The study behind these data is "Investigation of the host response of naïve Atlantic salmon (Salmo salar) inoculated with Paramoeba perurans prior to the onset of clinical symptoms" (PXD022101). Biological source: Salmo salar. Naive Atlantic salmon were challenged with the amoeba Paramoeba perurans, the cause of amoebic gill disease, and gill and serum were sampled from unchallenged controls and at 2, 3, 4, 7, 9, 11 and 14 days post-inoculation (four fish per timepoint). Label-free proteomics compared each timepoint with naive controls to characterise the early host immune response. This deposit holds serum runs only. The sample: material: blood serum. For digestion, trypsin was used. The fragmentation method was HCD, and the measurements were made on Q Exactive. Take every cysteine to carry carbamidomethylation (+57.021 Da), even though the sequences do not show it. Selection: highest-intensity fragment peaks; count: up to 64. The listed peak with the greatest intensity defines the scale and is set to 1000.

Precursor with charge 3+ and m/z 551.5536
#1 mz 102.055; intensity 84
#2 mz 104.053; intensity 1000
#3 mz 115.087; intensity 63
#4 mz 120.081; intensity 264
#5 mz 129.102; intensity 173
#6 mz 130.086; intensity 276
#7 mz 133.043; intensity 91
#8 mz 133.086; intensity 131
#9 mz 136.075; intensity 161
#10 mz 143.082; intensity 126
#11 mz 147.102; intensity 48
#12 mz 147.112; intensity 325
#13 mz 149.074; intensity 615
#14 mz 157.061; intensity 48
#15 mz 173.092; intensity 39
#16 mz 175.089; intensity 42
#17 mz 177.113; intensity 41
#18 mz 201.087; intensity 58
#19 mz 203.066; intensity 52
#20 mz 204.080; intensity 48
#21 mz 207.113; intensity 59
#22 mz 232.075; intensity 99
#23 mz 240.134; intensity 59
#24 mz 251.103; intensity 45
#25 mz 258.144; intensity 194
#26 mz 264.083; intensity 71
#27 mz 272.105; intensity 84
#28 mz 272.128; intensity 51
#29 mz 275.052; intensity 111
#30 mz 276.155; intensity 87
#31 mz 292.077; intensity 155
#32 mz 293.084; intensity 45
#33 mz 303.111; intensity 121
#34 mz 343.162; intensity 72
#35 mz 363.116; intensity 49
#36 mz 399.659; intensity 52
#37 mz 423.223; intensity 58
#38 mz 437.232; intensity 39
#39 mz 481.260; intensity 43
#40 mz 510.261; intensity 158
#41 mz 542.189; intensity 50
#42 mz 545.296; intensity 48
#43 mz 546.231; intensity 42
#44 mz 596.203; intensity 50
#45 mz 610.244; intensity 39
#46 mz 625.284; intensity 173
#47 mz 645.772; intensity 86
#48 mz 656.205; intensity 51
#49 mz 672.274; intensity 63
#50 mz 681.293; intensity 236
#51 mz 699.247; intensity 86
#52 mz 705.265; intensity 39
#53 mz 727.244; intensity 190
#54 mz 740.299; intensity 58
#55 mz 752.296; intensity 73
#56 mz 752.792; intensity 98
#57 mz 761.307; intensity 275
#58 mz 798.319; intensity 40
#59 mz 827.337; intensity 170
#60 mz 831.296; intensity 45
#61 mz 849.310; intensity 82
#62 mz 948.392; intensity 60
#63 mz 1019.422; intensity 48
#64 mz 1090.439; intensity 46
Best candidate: MCAAEAAVSDDSFEK with a sodium ion in place of a proton (+21.982 Da); the site is not settled (confidence 0.90)
Protein match: Albumin 1 (alb1, P21848); Residues: 413-427; Precursor neutral mass: 1651.639 Da
Peak identities:
- 147.112: y1
- 276.155: y2
- 423.223: y3
- 510.261: y4
- 625.284: y5
- 740.299: y6
- 827.337: y7
- 645.772: y12^2
- 681.293: y13^2
- 761.307: y14^2
- 292.077: b2
- 363.116: b3
- 656.205: b6
- 727.244: b7
- 129.102: y1-18
- 130.086: y1-17
- 258.144: y2-18
- 752.296: y14-18^2
- 752.792: y14-17^2
- 264.083: a2
- 115.087: internal-AA-28
- 143.082: internal-AA
- 203.066: internal-SD
- 204.080: internal-CA-28
- 232.075: internal-CA
- 303.111: internal-CAA
- 102.055: Imm-E
- 104.053: Imm-M
- 120.081: Imm-F
- 133.043: Imm-C(cam)